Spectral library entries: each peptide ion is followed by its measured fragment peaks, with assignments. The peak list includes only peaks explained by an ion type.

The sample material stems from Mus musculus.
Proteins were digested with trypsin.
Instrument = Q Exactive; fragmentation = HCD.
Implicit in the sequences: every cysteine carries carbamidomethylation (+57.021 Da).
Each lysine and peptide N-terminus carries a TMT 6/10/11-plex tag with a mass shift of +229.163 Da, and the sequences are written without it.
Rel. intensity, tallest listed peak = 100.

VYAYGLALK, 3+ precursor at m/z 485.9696
pico 136.075 intens. 72 [Imm-Y]
pico 143.118 intens. 10 [internal GL-CO]
pico 157.133 intens. 18 [internal LA-CO]
pico 171.112 intens. 8 [internal GL]
pico 185.128 intens. 5 [internal LA]
pico 221.091 intens. 2 [internal YG]
pico 230.170 intens. 45 [intact tag]
pico 242.149 intens. 2 [internal GLA]
pico 245.183 intens. 3 [y2++]
pico 301.243 intens. 13 [a1+]
pico 329.238 intens. 32 [b1+]
pico 359.248 intens. 3 [y1-NH3+]
pico 376.275 intens. 100 [y1+]
pico 464.306 intens. 5 [a2+]
pico 489.359 intens. 68 [y2+]
pico 492.301 intens. 38 [b2+]
pico 535.343 intens. 9 [a3+]
pico 560.396 intens. 44 [y3+]
pico 563.338 intens. 76 [b3+]
pico 673.479 intens. 2 [y4+]
pico 698.405 intens. 7 [a4+]
pico 726.401 intens. 29 [b4+]
pico 730.500 intens. 4 [y5+]
pico 755.426 intens. 3 [a5+]
pico 783.422 intens. 90 [b5+]
pico 868.511 intens. 5 [a6+]
pico 896.506 intens. 9 [b6+]
pico 967.541 intens. 3 [b7+]
How sure: 0.99